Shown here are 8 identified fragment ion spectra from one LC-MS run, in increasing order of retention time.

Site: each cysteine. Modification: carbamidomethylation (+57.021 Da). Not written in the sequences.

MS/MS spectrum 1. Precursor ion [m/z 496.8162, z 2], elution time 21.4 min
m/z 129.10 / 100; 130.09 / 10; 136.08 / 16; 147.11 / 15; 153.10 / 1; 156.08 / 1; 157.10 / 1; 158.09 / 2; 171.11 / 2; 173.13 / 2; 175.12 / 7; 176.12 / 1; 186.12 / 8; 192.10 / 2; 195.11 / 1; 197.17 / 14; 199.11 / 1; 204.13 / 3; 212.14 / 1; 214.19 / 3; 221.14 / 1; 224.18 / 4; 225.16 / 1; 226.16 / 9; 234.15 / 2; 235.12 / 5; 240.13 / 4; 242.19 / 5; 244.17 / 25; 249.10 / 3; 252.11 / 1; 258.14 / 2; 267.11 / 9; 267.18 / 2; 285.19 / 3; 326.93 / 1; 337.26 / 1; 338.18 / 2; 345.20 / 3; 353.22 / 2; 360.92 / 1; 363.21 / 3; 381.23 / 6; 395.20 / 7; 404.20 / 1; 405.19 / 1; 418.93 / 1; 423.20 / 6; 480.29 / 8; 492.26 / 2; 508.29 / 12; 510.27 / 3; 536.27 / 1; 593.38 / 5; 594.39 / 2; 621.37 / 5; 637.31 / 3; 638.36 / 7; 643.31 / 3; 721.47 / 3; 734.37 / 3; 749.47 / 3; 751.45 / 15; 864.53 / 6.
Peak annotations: 147.11 [y1 +K], 244.17 [y2 +P], 381.23 [y3 +H], 510.27 [y4 +E], 638.36 [y5 +K], 751.45 [y6 +L], 864.53 [y7 +I], 242.19 [b2 +KI], 749.47 [b6], 129.10 [y1-H2O], 130.09 [y1-NH3], 226.16 [y2-H2O], 363.21 [y3-H2O], 492.26 [y4-H2O], 224.18 [b2-H2O], 225.16 [b2-NH3], 337.26 [b3-H2O], 594.39 [b5-H2O], 214.19 [a2], 721.47 [a6], 395.20 [int KEH], 508.29 [int LKEH]
Call: KILKEHPK
Est. probability: 0.99
Molecular formula: C46H81N13O11; Cleavages seen: 7 of 7; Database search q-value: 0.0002; Taxon: Treponema denticola

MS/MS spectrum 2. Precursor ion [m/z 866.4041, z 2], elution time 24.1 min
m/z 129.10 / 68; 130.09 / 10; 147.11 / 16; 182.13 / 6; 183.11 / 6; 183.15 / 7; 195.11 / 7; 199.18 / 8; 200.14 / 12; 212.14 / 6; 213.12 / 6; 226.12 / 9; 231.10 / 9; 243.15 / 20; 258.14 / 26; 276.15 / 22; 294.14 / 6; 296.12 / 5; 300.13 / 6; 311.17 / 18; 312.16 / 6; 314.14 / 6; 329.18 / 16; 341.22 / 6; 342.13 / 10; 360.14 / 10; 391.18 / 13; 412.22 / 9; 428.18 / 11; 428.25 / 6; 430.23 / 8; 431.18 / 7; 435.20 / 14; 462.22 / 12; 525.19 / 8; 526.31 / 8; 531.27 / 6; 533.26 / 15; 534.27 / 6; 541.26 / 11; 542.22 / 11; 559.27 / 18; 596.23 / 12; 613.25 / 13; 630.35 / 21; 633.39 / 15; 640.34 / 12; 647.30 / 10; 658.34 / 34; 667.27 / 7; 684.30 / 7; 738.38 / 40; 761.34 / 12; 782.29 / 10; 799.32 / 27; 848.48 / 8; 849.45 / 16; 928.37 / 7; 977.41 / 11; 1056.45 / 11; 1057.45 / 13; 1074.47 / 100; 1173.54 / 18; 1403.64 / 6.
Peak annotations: 147.11 [y1 +K], 276.15 [y2 +E], 391.18 [y3 +D], 462.22 [y4 +A], 533.26 [y5 +A], 647.30 [y6 +N], 761.34 [y7 +N], 977.41 [y9 +SE], 1074.47 [y10 +P], 1173.54 [y11 +V], 1403.64 [y13 +TE], 200.14 [b2 +KA], 329.18 [b3 +E], 430.23 [b4 +T], 559.27 [b5 +E], 658.34 [b6 +V], 129.10 [y1-H2O], 130.09 [y1-NH3], 258.14 [y2-H2O], 1056.45 [y10-H2O], 1057.45 [y10-NH3], 182.13 [b2-H2O], 183.11 [b2-NH3], 311.17 [b3-H2O], 312.16 [b3-NH3], 412.22 [b4-H2O], 541.26 [b5-H2O], 640.34 [b6-H2O], 630.35 [a6], 231.10 [int ET], 296.12 [int PSE-H2O], 300.13 [int NNA], 314.14 [int PSE], 342.13 [int ETE-H2O], 360.14 [int ETE], 428.18 [int PSEN], 431.18 [int AETE], 542.22 [int PSENN]
Call: KAETEVPSENNAADEK
Est. probability: 0.99
Molecular formula: C70H114N20O31; Cleavages seen: 13 of 15; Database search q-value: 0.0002; Taxon: Treponema denticola

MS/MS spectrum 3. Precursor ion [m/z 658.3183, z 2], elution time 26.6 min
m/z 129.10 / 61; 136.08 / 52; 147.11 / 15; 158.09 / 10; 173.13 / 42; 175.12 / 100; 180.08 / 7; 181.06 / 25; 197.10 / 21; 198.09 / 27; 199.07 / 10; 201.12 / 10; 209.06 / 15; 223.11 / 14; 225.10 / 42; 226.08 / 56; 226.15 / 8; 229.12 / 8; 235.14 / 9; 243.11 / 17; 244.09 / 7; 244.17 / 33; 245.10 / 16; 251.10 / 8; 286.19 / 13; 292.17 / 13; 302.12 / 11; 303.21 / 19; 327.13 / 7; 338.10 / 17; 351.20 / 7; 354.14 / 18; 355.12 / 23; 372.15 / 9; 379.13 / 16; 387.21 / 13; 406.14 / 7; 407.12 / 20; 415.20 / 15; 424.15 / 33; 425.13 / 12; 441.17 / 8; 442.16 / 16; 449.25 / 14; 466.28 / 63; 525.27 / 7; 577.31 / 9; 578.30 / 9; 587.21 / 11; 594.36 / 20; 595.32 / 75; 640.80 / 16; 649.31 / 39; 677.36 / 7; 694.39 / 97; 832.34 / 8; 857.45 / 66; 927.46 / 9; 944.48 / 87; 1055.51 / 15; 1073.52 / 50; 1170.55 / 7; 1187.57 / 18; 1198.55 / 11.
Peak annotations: 175.12 [y1 +R], 303.21 [y2 +K], 466.28 [y3 +Y], 595.32 [y4 +E], 694.39 [y5 +V], 857.45 [y6 +Y], 944.48 [y7 +S], 1073.52 [y8 +E], 1187.57 [y9 +N], 243.11 [b2 +QN], 372.15 [b3 +E], 158.09 [y1-NH3], 286.19 [y2-NH3], 449.25 [y3-NH3], 577.31 [y4-H2O], 578.30 [y4-NH3], 677.36 [y5-NH3], 927.46 [y7-NH3], 1055.51 [y8-H2O], 1170.55 [y9-NH3], 225.10 [b2-H2O], 226.08 [b2-NH3], 354.14 [b3-H2O], 355.12 [b3-NH3], 441.17 [b4-H2O], 442.16 [b4-NH3], 832.34 [b7-H2O], 649.31 [precursor-H2O++], 201.12 [int VE-CO], 223.11 [int SY-CO], 229.12 [int VE], 244.09 [int NE], 251.10 [int SY], 292.17 [int YK], 136.08 [imm(Y)]
Call: QNESYVEYKR
Est. probability: 0.99
Molecular formula: C57H86N16O20; Cleavages seen: 9 of 9; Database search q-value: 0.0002; Taxon: Treponema denticola

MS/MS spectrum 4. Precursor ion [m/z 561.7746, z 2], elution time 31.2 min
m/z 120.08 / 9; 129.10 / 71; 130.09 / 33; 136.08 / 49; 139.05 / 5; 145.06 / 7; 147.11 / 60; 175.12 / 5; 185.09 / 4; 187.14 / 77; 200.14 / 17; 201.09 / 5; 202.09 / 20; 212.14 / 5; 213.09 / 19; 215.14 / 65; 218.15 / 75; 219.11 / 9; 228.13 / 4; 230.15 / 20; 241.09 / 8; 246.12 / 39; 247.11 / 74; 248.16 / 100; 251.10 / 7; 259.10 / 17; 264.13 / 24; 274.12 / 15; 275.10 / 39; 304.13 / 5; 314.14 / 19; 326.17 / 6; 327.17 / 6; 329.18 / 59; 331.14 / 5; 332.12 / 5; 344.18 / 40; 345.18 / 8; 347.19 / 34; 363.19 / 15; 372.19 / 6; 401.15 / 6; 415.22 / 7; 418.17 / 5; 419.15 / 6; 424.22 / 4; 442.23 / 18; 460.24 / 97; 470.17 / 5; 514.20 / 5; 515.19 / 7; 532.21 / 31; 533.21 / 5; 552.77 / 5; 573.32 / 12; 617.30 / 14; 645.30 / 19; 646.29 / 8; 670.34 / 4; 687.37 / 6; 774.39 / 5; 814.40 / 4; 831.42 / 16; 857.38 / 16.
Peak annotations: 147.11 [y1 +K], 248.16 [y2 +T], 363.19 [y3 +D], 460.24 [y4 +P], 573.32 [y5 +L], 687.37 [y6 +N], 774.39 [y7 +S], 831.42 [y8 +G], 129.10 [y1-H2O], 130.09 [y1-NH3], 230.15 [y2-H2O], 345.18 [y3-H2O], 442.23 [y4-H2O], 670.34 [y6-NH3], 814.40 [y8-NH3], 274.12 [b2-H2O], 275.10 [b2-NH3], 331.14 [b3-H2O], 418.17 [b4-H2O], 419.15 [b4-NH3], 532.21 [b5-H2O], 645.30 [b6-H2O], 857.38 [b8-H2O], 264.13 [a2], 552.77 [precursor-H2O++], 145.06 [int GS], 185.09 [int PD-CO], 200.14 [int NL-CO], 213.09 [int PD], 228.13 [int NL], 241.09 [int GSN-H2O], 259.10 [int GSN], 314.14 [int PDT], 326.17 [int LPD], 372.19 [int GSNL], 136.08 [imm(Y)]
Call: QYGSNLPDTK
Est. probability: 0.99
Molecular formula: C48H75N13O18; Cleavages seen: 8 of 9; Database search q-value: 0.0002; Taxon: Treponema denticola

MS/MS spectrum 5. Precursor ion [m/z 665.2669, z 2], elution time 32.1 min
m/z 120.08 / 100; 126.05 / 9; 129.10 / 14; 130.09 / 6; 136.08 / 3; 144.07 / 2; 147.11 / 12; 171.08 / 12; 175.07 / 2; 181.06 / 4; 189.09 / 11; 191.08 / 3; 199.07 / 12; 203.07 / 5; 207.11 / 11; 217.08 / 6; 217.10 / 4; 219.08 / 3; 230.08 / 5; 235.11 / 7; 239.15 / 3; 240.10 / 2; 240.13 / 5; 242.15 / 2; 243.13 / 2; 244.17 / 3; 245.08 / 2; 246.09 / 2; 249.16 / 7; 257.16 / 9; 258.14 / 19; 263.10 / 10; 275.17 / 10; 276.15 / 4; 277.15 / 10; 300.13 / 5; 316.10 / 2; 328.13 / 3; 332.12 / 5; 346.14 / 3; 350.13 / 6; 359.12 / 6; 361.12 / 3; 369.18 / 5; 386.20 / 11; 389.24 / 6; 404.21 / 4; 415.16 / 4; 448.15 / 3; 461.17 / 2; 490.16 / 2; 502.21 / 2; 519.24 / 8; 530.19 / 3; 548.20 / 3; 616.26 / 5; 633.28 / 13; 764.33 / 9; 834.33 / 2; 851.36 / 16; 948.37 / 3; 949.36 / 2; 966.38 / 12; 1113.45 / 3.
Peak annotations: 147.11 [y1 +K], 275.17 [y2 +Q], 404.21 [y3 +E], 519.24 [y4 +D], 633.28 [y5 +N], 764.33 [y6 +M], 851.36 [y7 +S], 966.38 [y8 +D], 1113.45 [y9 +F], 217.08 [b2 +ES], 129.10 [y1-H2O], 130.09 [y1-NH3], 257.16 [y2-H2O], 258.14 [y2-NH3], 386.20 [y3-H2O], 502.21 [y4-NH3], 616.26 [y5-NH3], 834.33 [y7-NH3], 948.37 [y8-H2O], 949.36 [y8-NH3], 199.07 [b2-H2O], 346.14 [b3-H2O], 461.17 [b4-H2O], 548.20 [b5-H2O], 189.09 [a2], 175.07 [int DS-CO], 191.08 [int SM-CO], 203.07 [int DS], 207.11 [int SF-CO], 217.10 [int SF-H2O], 219.08 [int SM], 230.08 [int ND], 235.11 [int SF], 245.08 [int DE], 246.09 [int MN], 263.10 [int FD], 332.12 [int SFD-H2O], 350.13 [int SFD], 359.12 [int NDE], 361.12 [int MND], 448.15 [int DSMN], 490.16 [int MNDE], 120.08 [imm(F)]
Call: ESFDSMNDEQK
Est. probability: 0.99
Molecular formula: C53H80N14O24S; Cleavages seen: 9 of 10; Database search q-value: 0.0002; Taxon: Treponema denticola

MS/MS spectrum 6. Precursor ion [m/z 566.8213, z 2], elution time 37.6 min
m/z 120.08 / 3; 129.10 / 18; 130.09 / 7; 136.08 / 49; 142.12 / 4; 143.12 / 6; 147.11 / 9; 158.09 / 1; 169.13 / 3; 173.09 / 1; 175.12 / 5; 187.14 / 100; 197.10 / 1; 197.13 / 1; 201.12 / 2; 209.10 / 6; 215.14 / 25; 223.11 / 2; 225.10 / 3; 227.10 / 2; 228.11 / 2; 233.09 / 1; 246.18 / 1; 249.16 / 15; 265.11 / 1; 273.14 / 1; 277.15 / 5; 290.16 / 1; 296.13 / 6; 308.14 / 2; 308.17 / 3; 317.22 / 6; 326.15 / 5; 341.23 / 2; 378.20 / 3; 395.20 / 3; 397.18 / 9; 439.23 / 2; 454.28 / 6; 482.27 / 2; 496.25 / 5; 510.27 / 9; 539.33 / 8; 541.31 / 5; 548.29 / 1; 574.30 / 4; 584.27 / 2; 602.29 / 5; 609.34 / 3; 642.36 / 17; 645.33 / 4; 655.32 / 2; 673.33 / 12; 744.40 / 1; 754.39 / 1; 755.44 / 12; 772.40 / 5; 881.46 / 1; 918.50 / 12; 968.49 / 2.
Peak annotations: 147.11 [y1 +K], 246.18 [y2 +V], 317.22 [y3 +A], 454.28 [y4 +H], 541.31 [y5 +S], 642.36 [y6 +T], 755.44 [y7 +L], 918.50 [y8 +Y], 215.14 [b2 +TL], 378.20 [b3 +Y], 129.10 [y1-H2O], 130.09 [y1-NH3], 197.13 [b2-H2O], 187.14 [a2], 197.10 [int SH-CO], 209.10 [int HA], 225.10 [int SH], 249.16 [int LY-CO], 277.15 [int LY], 296.13 [int SHA], 308.14 [int TSH-H2O], 308.17 [int HAV], 326.15 [int TSH], 395.20 [int SHAV], 397.18 [int TSHA], 439.23 [int LTSH], 136.08 [imm(Y)]
Call: TLYLTSHAVK
Est. probability: 0.99
Molecular formula: C52H85N13O15; Cleavages seen: 8 of 9; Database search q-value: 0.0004; Taxon: Treponema denticola

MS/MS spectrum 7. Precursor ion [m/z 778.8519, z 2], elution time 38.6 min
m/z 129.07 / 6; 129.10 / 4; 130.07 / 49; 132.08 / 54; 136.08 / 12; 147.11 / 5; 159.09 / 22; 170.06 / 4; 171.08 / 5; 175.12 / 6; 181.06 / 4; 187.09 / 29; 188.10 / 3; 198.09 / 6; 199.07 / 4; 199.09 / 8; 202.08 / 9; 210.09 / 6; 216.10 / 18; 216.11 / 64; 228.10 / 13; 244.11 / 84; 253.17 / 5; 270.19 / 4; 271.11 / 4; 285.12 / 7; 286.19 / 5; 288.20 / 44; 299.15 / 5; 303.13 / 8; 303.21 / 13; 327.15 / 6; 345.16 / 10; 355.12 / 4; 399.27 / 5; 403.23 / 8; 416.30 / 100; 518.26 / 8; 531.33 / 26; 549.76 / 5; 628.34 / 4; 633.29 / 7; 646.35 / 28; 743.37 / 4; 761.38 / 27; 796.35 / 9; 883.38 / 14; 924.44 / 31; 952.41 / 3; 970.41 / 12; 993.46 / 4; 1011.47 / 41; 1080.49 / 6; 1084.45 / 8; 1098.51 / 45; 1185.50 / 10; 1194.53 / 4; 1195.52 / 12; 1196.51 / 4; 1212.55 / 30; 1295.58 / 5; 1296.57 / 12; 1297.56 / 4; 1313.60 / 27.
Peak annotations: 147.11 [y1 +K], 303.21 [y2 +R], 416.30 [y3 +I], 531.33 [y4 +D], 646.35 [y5 +D], 761.38 [y6 +D], 924.44 [y7 +Y], 1011.47 [y8 +S], 1098.51 [y9 +S], 549.76 [y9++], 1212.55 [y10 +N], 1313.60 [y11 +T], 244.11 [b2 +GW], 345.16 [b3 +T], 129.10 [y1-H2O], 286.19 [y2-NH3], 399.27 [y3-NH3], 628.34 [y5-H2O], 743.37 [y6-H2O], 993.46 [y8-H2O], 1080.49 [y9-H2O], 1194.53 [y10-H2O], 1195.52 [y10-NH3], 1295.58 [y11-H2O], 1296.57 [y11-NH3], 327.15 [b3-H2O], 216.11 [a2], 188.10 [int TN-CO], 198.09 [int TN-H2O], 202.08 [int NS], 216.10 [int TN], 270.19 [int IR], 285.12 [int TNS-H2O], 303.13 [int TNS], 136.08 [imm(Y)], 159.09 [imm(W)]
Call: GWTNSSYDDDIRK
Est. probability: 0.99
Molecular formula: C66H97N19O25; Cleavages seen: 11 of 12; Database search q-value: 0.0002; Taxon: Treponema denticola

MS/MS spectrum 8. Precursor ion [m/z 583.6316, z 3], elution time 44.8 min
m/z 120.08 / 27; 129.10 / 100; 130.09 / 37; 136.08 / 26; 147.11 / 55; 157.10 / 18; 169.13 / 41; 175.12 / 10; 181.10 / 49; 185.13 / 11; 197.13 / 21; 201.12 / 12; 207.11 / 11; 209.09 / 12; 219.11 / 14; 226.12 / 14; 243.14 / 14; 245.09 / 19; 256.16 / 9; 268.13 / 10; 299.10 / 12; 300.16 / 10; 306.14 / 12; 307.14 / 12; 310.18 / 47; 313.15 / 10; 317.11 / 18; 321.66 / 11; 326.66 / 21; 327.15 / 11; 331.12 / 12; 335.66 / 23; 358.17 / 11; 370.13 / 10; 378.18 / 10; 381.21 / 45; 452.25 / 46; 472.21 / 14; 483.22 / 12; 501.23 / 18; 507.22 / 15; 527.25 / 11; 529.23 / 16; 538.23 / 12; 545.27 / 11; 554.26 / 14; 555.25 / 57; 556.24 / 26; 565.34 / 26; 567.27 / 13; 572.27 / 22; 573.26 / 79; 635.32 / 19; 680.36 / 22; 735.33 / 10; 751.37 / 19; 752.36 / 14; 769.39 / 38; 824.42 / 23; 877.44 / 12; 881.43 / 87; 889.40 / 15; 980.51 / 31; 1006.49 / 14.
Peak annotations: 147.11 [y1 +K], 310.18 [y2 +Y], 381.21 [y3 +A], 452.25 [y4 +A], 565.34 [y5 +L], 680.36 [y6 +D], 824.42 [y8 +GS], 881.43 [y9 +G], 980.51 [y10 +V], 243.14 [b2 +NK], 358.17 [b3 +D], 472.21 [b4 +N], 573.26 [b5 +T], 335.66 [b6++ +P], 769.39 [b7 +V], 129.10 [y1-H2O], 130.09 [y1-NH3], 226.12 [b2-NH3], 555.25 [b5-H2O], 556.24 [b5-NH3], 326.66 [b6-H2O++], 327.15 [b6-NH3++], 751.37 [b7-H2O], 752.36 [b7-NH3], 545.27 [a5], 157.10 [int VG], 169.13 [int PV-CO], 185.13 [int LA], 197.13 [int PV], 256.16 [int VVG], 300.16 [int DLA], 306.14 [int AAY], 313.15 [int NTP], 317.11 [int GGSD], 331.12 [int DNT], 136.08 [imm(Y)]
Call: NKDNTPVVGGSDLAAYK
Est. probability: 0.99
Molecular formula: C75H121N21O27; Cleavages seen: 14 of 16; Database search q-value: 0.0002; Taxon: Treponema denticola
Probably mixed in: M(ox)PTPSTIEEIKEACK (3+), giving 245.09 [b2], 307.14 [y2], 378.18 [y3], 507.22 [y4], 635.32 [y5], 877.44 [y7], 1006.49 [y8]

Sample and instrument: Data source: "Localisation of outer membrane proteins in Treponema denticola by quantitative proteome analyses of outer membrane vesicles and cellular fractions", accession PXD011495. Sample from Treponema denticola ATCC 35405. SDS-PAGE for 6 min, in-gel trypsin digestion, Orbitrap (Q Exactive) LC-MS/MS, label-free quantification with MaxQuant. Experimental condition: strain: ATCC 35405. The enzyme used for digestion was trypsin. Acquisition instrument: Q Exactive.